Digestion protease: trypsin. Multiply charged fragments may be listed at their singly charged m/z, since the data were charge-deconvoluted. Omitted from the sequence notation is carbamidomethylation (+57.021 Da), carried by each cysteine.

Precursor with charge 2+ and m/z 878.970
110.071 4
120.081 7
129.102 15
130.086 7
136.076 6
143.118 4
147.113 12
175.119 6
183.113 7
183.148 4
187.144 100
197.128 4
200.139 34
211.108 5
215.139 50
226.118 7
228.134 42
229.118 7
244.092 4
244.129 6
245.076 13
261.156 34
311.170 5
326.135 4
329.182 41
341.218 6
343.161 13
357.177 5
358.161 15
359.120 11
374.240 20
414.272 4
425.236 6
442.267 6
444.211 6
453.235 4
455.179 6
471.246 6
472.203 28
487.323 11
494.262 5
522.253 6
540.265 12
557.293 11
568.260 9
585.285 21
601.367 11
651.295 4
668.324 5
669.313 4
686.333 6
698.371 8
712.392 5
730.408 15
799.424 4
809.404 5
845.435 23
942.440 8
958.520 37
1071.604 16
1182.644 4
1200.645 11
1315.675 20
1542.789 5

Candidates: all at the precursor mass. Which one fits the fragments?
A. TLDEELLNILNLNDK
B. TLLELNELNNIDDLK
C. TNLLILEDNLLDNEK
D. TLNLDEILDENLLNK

TLNLDEILDENLLNK, listed as D.

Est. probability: 99%
Fragment annotation: 147.113 is y1+ | 261.156 is y2+ | 374.240 is y3+ | 487.323 is y4+ | 601.367 is y5+ | 730.408 is y6+ | 845.435 is y7+ | 958.520 is y8+ | 1071.604 is y9+ | 1200.645 is y10+ | 1315.675 is y11+ | 1542.789 is y13+ | 215.139 is b2+ | 329.182 is b3+ | 442.267 is b4+ | 557.293 is b5+ | 686.333 is b6+ | 799.424 is b7+ | 129.102 is y1-H2O+ | 130.086 is y1-NH3+ | 244.129 is y2-NH3+ | 712.392 is y6-H2O+ | 471.246 is y8-NH3++ | 1182.644 is y10-H2O+ | 197.128 is b2-H2O+ | 311.170 is b3-H2O+ | 425.236 is b4-NH3+ | 540.265 is b5-NH3+ | 668.324 is b6-H2O+ | 669.313 is b6-NH3+ | 187.144 is a2+ | 414.272 is a4+ | 200.139 is int LN-CO | 228.134 is int LN | 229.118 is int LD | 244.092 is int EN | 245.076 is int DE | 341.218 is int LNL | 343.161 is int NLD | 357.177 is int ENL | 358.161 is int LDE | 359.120 is int DEN | 472.203 is int NLDE